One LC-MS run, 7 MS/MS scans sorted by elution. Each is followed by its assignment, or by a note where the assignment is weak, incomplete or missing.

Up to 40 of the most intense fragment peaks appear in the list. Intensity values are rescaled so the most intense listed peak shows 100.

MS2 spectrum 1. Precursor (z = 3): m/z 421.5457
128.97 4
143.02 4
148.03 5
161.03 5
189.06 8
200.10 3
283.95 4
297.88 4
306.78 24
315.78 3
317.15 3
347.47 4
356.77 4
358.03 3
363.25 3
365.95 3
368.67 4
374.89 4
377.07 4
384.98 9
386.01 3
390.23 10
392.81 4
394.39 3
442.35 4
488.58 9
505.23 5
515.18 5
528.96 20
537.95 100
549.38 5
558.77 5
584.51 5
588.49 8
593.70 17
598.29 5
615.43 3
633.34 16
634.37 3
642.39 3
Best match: no peptide assigned

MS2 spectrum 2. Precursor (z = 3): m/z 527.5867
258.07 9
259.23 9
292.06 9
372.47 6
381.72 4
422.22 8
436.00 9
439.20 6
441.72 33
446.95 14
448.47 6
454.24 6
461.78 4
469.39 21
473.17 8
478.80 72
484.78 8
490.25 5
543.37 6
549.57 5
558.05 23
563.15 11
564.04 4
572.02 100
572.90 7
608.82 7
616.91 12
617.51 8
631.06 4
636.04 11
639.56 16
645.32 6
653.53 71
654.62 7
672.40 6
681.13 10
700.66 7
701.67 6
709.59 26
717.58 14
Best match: no reliable match

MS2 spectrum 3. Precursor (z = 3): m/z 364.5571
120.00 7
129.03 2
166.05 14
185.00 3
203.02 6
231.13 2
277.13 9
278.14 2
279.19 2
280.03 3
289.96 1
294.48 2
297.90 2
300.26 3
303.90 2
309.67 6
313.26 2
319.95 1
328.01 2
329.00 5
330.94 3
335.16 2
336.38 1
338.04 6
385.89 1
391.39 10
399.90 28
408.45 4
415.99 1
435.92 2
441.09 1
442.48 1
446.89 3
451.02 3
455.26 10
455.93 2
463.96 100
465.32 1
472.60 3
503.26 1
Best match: KKTKGAAIQF
Match confidence: likely, 80%
Not ruled out: nothing close
Peak assignments: 463.96 (b9(2+)), 399.90 (b8(2+)), 166.05 (y1), 455.26 (b9-NH3(2+) or b9-H2O(2+)), 277.13 (y2-NH3), 120.00 (immonium F)

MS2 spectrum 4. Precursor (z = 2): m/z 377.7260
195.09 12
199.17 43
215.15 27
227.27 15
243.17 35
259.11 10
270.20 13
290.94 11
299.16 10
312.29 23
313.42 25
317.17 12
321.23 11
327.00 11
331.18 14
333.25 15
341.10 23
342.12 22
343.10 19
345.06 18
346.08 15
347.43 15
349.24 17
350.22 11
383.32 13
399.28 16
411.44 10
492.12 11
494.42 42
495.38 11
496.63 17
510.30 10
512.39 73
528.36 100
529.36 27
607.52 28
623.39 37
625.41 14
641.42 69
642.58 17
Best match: no confident match

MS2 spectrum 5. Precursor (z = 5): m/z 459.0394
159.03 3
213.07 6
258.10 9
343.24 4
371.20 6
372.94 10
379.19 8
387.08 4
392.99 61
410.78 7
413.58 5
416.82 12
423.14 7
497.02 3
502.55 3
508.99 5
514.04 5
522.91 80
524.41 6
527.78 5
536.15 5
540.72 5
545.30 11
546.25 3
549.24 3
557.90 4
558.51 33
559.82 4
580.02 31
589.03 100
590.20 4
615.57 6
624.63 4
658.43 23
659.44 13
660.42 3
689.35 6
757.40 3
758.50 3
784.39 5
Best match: unassigned

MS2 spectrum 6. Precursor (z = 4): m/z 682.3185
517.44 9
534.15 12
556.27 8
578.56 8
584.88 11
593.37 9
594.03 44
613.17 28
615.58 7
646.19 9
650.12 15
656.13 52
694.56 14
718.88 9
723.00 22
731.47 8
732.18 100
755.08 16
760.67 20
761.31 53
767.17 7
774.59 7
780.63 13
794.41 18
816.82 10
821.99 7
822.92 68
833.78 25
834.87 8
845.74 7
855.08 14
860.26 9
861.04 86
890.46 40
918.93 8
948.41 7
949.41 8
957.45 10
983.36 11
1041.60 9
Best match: GKKGKKSGYADWEDDLGEDISGQNE
Match confidence: probable, 85%
Not ruled out: nothing close
Peak assignments: 732.18 (b20(3+)), 656.13 (b18(3+)), 594.03 (b16(3+)), 833.78 (b15(2+)), 534.15 (y5), 983.36 (b18(2+)), 556.27 (b15(3+)), 918.93 (b17(2+)), 948.41 (y9)

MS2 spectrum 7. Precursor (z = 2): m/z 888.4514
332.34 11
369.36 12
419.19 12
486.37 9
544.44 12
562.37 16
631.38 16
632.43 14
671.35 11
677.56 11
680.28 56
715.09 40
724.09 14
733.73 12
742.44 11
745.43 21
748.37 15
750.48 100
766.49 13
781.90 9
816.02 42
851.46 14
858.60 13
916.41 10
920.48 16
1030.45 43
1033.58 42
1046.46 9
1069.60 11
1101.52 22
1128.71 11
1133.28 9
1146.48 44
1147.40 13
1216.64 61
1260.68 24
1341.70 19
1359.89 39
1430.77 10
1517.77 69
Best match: not identified

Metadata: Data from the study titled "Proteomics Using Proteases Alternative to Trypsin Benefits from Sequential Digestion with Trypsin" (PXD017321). Organism(s): Schizosaccharomyces pombe OY26. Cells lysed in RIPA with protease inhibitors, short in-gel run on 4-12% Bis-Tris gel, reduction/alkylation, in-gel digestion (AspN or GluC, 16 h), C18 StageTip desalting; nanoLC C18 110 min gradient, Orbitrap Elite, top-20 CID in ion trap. Recorded for this sample: strain: oy26; material: whole cell lysate; extract: in-gel digest with GluC. For digestion, Glu-C was used. Setup: LTQ Orbitrap Elite, CID. Fragment tolerance: 0.5 m/z.